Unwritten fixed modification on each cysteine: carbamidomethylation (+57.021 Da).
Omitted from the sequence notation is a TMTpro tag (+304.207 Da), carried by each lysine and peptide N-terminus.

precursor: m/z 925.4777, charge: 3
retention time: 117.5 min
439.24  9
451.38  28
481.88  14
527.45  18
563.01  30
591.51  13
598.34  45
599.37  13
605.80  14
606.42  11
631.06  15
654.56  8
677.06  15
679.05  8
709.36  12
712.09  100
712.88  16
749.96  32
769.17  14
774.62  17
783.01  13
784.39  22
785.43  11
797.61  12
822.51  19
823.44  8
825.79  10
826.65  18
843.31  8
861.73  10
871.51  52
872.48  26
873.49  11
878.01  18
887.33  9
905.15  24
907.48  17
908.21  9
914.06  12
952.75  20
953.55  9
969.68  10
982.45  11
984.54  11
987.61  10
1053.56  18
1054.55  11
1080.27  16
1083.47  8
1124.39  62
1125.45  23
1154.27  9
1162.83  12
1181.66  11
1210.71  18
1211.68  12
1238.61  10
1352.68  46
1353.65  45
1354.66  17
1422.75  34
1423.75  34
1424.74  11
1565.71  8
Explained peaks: 451.38 [y1 +K] | 598.34 [y2 +F] | 784.39 [y3 +W] | 871.51 [y4 +S] | 984.54 [y5 +I] | 1210.71 [y7 +PE] | 1422.75 [y9 +PD] | 712.09 [y9²⁺] | 769.17 [y10²⁺ +N] | 797.61 [y11²⁺ +G] | 861.73 [y13²⁺ +AG] | 709.36 [b4] | 822.51 [b5 +L] | 982.45 [b6 +C] | 1053.56 [b7 +A] | 563.01 [b8²⁺ +A] | 1181.66 [b9 +G] | 1238.61 [b10 +G] | 1352.68 [b11 +N] | 677.06 [b11²⁺] | 783.01 [b13²⁺ +PD] | 952.75 [b16²⁺ +PEI] | 1162.83 [b19²⁺ +SWF] | 1080.27 [b18-H2O²⁺] | 599.37 [y2 iso1] | 785.43 [y3 iso1] | 823.44 [b5 iso1] | 872.48 [y4 iso1] | 1054.55 [b7 iso1] | 1211.68 [y7 iso1] | 1353.65 [b11 iso1] | 1423.75 [y9 iso1]
Putative IDs:
1) TATMLCAAGGNPDPEISWFK	very high, 99%
Precursor error: +1.7 ppm
Matched intensity: 61%
Backbone bonds with an ion: 14 of 19
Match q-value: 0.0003
Source protein: Receptor-type tyrosine-protein phosphatase F (Ptprf, Q64604)
Location: 151-170
Taxon: Rattus norvegicus
Measured neutral mass: 2773.411 Da

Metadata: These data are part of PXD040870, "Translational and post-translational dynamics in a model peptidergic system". Source species: Rattus norvegicus. Sample conditions: strain: Sprague Dawley; material: supraoptic nucleus (neuronal cell bodies); group: treatments mixed within TMT plex: control and 48 h water deprivation; fraction: 13. Digest: trypsin. Instrument and fragmentation method: Orbitrap Fusion Lumos, CID. MS2 resolution: low (0.5 m/z tolerance).